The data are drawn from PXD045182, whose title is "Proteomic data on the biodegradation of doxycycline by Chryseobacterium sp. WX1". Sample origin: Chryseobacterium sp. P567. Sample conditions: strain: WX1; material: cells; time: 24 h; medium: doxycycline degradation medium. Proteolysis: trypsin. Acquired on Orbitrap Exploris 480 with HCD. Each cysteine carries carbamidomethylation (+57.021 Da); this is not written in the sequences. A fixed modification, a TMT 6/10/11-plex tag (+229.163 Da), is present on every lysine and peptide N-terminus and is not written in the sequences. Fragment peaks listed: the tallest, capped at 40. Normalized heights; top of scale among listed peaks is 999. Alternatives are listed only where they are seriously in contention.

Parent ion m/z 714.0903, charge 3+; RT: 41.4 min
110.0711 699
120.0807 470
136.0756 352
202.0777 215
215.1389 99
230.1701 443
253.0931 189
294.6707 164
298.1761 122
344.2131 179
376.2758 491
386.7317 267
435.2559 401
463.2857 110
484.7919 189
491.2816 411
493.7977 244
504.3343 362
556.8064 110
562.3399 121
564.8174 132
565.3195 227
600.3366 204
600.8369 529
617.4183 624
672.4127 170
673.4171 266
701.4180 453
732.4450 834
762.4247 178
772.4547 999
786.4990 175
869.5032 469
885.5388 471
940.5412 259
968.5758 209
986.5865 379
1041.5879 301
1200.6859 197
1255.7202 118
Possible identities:
* NFPLAITITAHDLQK	firm
Modifications: only the fixed ones | Calculated monoisotopic mass: 2139.2458 Da | Matched intensity: 71% | Bond coverage: 13 of 14 | Protein match: Type IX secretion system protein PorQ (porQ, A0A411DTG8) | Protein positions: 214-228 | Precursor neutral mass: 2139.249 Da | Residues the ladder does not order: P3-L4
Peak assignments: {"immonium H": 110.0711, "immonium F": 120.0807, "int IT": 215.1389, "cleaved tag": 230.1701, "int HD": 253.0931, "b1": 344.2131, "y1": 376.2758, "y5++": 435.2559, "a2": 463.2857, "b2": 491.2816, "y2": 504.3343, "y3": 617.4183, "b4": 701.4180, "y4": 732.4450, "b12++": 762.4247, "b5": 772.4547, "y5": 869.5032, "b6": 885.5388, "y6": 940.5412, "b7-H2O": 968.5758, "b7": 986.5865, "y7": 1041.5879, "y9": 1255.7202}